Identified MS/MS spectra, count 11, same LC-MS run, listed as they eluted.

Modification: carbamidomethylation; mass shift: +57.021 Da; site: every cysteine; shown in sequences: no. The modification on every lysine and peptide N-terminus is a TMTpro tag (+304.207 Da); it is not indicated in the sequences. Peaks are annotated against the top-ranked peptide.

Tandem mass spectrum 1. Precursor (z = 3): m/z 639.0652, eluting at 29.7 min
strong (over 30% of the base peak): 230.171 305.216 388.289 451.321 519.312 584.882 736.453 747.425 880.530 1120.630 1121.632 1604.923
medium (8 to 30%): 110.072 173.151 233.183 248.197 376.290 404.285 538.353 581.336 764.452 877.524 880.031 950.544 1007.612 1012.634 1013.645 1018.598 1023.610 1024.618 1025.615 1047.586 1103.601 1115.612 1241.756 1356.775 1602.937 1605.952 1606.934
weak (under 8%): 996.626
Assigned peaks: 736.453 = y(4), 747.425 = b(4), 305.216 = whole tag, 519.312 = b(2), 584.882 = y(5)^2+, 451.321 = y(1), 538.353 = y(2), 404.285 = b(1), 376.290 = a(1)
Call: VDLDKPTSK
Confidence in the match: confident, 99%
Observed mass: 1914.174 Da
Residues the ladder does not order: L3-D4, P6-T7

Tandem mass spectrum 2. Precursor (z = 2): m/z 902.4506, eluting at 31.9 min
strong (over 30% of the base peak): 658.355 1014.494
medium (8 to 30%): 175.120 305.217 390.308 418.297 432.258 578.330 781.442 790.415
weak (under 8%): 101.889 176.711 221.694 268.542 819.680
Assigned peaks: 658.355 = y(6), 1014.494 = y(10), 432.258 = y(4), 305.217 = whole tag, 578.330 = b(2), 390.308 = a(1), 790.415 = b(4), 418.297 = b(1), 175.120 = y(1)
Call: ICPDPGSDPEGSLR
Confidence in the match: fairly confident, 90%
Organism: Mus musculus
Observed mass: 1802.887 Da
Residues the ladder does not order: P3-D4, P5-D8, P9-E10, G11-L13

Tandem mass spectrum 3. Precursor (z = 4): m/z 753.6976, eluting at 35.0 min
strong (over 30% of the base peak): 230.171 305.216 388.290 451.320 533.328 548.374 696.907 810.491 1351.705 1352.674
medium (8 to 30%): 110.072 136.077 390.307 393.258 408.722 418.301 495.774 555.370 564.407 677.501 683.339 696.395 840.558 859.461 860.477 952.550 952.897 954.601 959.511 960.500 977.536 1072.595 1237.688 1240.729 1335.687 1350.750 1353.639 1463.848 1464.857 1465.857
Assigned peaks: 548.374 = y(2), 533.328 = b(2), 305.216 = whole tag, 451.320 = y(1), 696.907 = b(6)^2+, 810.491 = y(9)^2+, 960.500 = b(5), 136.077 = imm Y, 418.301 = b(1), 859.461 = b(4), 696.395 = b(3), 555.370 = y(4)^2+, 390.307 = a(1)
Call: LDYYTKPQGLDKEPK
Confidence in the match: confident, 99%
Organism: Mus musculus
Observed mass: 3010.761 Da
Residues the ladder does not order: P7-D11, K12-E13

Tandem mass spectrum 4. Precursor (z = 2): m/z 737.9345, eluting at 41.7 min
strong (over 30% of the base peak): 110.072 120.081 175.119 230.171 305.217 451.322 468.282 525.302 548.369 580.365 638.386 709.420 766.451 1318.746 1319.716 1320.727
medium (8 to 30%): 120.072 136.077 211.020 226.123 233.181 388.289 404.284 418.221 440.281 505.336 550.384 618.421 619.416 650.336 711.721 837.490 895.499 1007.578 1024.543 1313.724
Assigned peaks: 305.217 = whole tag, 451.322 = y(1), 709.420 = b(4), 525.302 = b(2), 638.386 = b(3), 766.451 = y(3), 468.282 = b(1), 580.365 = y(2), 1024.543 = b(6), 440.281 = a(1), 1007.578 = y(6), 895.499 = b(5), 136.077 = imm Y, 837.490 = y(4)
Call: YGLAWEK
Confidence in the match: confident, 99%
Observed mass: 1473.854 Da
Residues the ladder does not order: none

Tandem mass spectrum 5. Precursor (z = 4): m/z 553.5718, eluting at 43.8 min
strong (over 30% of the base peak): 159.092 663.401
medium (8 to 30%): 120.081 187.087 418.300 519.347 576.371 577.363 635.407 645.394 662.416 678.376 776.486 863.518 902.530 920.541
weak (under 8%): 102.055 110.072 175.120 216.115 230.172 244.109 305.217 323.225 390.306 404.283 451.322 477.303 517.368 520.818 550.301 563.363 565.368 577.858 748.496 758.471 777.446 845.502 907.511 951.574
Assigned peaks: 120.081 = imm F, 662.416 = b(7)^2+, 577.363 = b(5)^2+, 477.303 = b(3)^2+, 520.818 = b(4)^2+, 110.072 = imm H, 305.217 = whole tag, 175.120 = y(1), 102.055 = imm E
Call: SKESLVAFAMQHVR
Confidence in the match: fairly confident, 90%
Organism: Mus musculus
Observed mass: 2210.258 Da
Residues the ladder does not order: S1-E3, V6-A7, F8-V13

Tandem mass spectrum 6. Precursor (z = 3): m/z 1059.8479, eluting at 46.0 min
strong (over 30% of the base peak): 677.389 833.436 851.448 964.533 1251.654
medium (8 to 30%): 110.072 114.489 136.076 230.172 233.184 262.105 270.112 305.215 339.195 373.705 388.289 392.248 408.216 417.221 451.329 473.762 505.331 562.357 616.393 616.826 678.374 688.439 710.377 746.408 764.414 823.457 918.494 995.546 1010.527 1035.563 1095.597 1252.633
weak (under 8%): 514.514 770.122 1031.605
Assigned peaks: 851.448 = b(6), 833.436 = b(6)-H2O, 677.389 = b(4), 1251.654 = b(10), 964.533 = b(7), 918.494 = int. PSAKDD, 764.414 = b(5), 392.248 = b(1), 505.331 = b(2), 305.215 = whole tag, 746.408 = b(5)-H2O, 1035.563 = b(8), 823.457 = a(6), 688.439 = int. PSAK, 562.357 = b(3), 262.105 = y(2)
Call: SLGDSSLATDLPSAKDDFEEDNNE
Confidence in the match: fairly confident, 90%
Organism: Mus musculus
Observed mass: 3176.522 Da
Residues the ladder does not order: T9-D10, L11-N22, N23-E24

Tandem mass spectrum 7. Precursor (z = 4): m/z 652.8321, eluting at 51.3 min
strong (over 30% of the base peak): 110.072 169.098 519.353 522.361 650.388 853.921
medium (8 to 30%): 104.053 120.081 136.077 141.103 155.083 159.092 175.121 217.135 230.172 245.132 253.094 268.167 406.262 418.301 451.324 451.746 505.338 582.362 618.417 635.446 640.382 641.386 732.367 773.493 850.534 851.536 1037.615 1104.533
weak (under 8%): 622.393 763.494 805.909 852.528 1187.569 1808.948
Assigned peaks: 110.072 = imm H, 853.921 = y(14)^2+, 650.388 = b(3), 519.353 = b(2), 406.262 = b(1), 1104.533 = y(9), 120.081 = imm F, 104.053 = imm M, 175.121 = y(1), 253.094 = int. HD, 136.077 = imm Y, 451.746 = b(5)^2+, 245.132 = int. IM, 622.393 = a(3)
Call: TIMHDPFAMRPFFGYNFGR
Confidence in the match: fairly confident, 90%
Organism: Mus musculus
Observed mass: 2607.299 Da
Residues the ladder does not order: H4-D5, P6-R10, P11-G18

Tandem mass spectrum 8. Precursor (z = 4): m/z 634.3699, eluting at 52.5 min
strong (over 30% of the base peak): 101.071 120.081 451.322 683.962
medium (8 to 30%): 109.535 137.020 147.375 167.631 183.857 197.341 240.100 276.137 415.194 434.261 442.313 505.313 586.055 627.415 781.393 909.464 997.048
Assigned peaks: 120.081 = imm F, 451.322 = y(1), 101.071 = imm Q, 683.962 = y(6)^2+, 781.393 = b(4), 909.464 = b(5), 627.415 = y(5)^2+, 434.261 = b(1), 276.137 = int. FQ, 442.313 = y(2)^2+
Call: EAEFQQMLEQLKK
Confidence in the match: confident, 99%
Observed mass: 2533.450 Da
Residues the ladder does not order: A2-F4, Q6-M7, E9-L11

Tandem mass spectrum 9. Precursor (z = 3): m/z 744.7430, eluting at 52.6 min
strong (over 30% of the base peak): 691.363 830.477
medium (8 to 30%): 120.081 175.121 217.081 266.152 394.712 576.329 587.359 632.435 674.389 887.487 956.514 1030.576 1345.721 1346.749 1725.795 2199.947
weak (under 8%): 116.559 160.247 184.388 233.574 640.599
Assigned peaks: 691.363 = b(4), 830.477 = y(8), 887.487 = b(6), 1030.576 = y(10), 175.121 = y(1), 576.329 = b(3), 587.359 = y(5), 217.081 = int. SE, 956.514 = b(7)-H2O, 674.389 = y(6), 1345.721 = y(13)
Call: AAEDPVSEVTVGVSVLAER
Confidence in the match: fairly confident, 90%
Organism: Mus musculus
Observed mass: 2231.207 Da
Residues the ladder does not order: A1-E3, P5-V6, S7-V9, T10-V11, G12-V13, V15-E18

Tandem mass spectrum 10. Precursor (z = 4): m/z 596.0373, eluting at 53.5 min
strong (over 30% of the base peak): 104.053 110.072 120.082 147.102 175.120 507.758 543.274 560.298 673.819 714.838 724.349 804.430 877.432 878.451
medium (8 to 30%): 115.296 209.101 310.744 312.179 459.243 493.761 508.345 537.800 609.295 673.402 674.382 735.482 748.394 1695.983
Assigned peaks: 110.072 = imm H, 543.274 = b(7)^2+, 877.432 = b(5), 714.838 = b(10)-H2O^2+, 104.053 = imm M, 560.298 = y(4), 507.758 = b(6)^2+, 175.120 = y(1), 120.082 = imm F, 804.430 = y(6), 748.394 = b(4), 459.243 = y(3), 312.179 = y(2)
Call: PSQMEHAMETMMLTFHR
Confidence in the match: confident, 99%
Organism: Mus musculus
Observed mass: 2380.120 Da
Residues the ladder does not order: P1-M4, M8-M11, M12-L13

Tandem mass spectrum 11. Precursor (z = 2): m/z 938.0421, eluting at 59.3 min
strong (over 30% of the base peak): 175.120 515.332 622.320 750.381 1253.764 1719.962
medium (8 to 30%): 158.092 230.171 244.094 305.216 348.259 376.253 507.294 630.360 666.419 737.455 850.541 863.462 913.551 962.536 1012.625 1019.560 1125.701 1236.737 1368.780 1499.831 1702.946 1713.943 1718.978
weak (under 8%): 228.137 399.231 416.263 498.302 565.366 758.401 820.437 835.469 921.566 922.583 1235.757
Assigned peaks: 515.332 = y(4), 1253.764 = y(11), 175.120 = y(1), 750.381 = b(4), 622.320 = b(3), 376.253 = b(1), 863.462 = b(5), 913.551 = y(8), 1012.625 = y(9), 962.536 = b(6), 1019.560 = b(7), 1236.737 = y(11)-NH3, 1125.701 = y(10), 305.216 = whole tag, 348.259 = a(1), 1368.780 = y(12), 630.360 = y(5), 507.294 = b(2), 1499.831 = y(13), 244.094 = int. DQ, 158.092 = y(1)-NH3, 228.137 = int. VQ, 498.302 = y(4)-NH3, 835.469 = a(5), 416.263 = y(3), 1235.757 = y(11)-H2O
Call: AMDQLVGLLDVQLR
Confidence in the match: confident, 99%
Organism: Mus musculus
Observed mass: 1874.070 Da
Residues the ladder does not order: Q12-L13

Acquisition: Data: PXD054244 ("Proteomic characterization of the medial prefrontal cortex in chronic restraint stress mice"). The analysed material came from Mus musculus. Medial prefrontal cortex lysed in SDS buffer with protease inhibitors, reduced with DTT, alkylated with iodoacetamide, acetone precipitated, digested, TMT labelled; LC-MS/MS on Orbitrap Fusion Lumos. Protease used: trypsin. The measurements were made on Orbitrap Fusion Lumos.